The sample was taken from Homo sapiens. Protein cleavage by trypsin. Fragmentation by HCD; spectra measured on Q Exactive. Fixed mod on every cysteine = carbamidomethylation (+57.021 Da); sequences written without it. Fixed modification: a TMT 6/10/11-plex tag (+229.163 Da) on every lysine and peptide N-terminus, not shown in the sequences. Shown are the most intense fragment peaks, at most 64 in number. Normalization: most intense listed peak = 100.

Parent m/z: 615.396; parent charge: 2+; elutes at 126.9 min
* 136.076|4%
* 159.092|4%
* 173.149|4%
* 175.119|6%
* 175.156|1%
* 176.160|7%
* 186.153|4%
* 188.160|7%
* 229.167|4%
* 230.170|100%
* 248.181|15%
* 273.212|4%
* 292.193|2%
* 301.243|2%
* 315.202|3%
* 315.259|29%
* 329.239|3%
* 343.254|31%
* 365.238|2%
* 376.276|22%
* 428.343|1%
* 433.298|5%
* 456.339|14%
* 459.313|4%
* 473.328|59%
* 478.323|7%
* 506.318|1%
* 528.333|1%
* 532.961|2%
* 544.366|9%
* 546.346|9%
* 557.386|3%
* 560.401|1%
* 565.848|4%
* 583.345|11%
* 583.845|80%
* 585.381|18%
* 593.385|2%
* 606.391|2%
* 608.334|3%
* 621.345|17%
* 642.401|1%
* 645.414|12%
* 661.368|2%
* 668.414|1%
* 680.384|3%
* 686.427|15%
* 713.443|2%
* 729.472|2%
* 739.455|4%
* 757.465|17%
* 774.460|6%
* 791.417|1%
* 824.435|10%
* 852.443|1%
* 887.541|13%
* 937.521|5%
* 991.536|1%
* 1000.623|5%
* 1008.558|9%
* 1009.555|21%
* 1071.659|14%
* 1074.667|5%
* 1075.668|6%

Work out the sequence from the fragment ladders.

The 2+ precursor ion, m/z 615.396, has neutral mass 1228.777 Da.

The y series goes from the C-terminus, and its starting value is water plus a proton (19.018):
y1 376.276: +357.258 = K(+229.16)
y2 473.328: +97.052 = P
y3 544.366: +71.038 = A
y4 645.414: +101.048 = T
y5 774.460: +129.046 = E
y6 887.541: +113.081 = L/I
Gap from the last y ion to MH+: 342.24 = L/I with the terminal +229.16

b fragments, read from the N-terminus, starting with one proton (1.007):
b1 343.254: +342.247 = L/I with the terminal +229.16
b2 456.339: +113.085 = L/I
b3 585.381: +129.042 = E
b4 686.427: +101.046 = T
b5 757.465: +71.038 = A
From: last b ion; to: whole peptide (MH+ - H2O); difference: 454.31 = a mass that would fit K(+229.16) + P

The peptide ILETAPK is the match, with a theoretical mass of 1228.780 Da. The mass differences alone cannot distinguish L from I.

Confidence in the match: 99%
Fragment assignments: 376.28: y1, 473.33: y2, 544.37: y3, 645.41: y4, 774.46: y5, 887.54: y6, 343.25: b1, 456.34: b2, 585.38: b3, 686.43: b4, 757.47: b5, 668.41: b4-18, 739.46: b5-18, 315.26: a1, 428.34: a2, 557.39: a3, 729.47: a5, 606.39: precursor-18(2+), 230.17: intact tag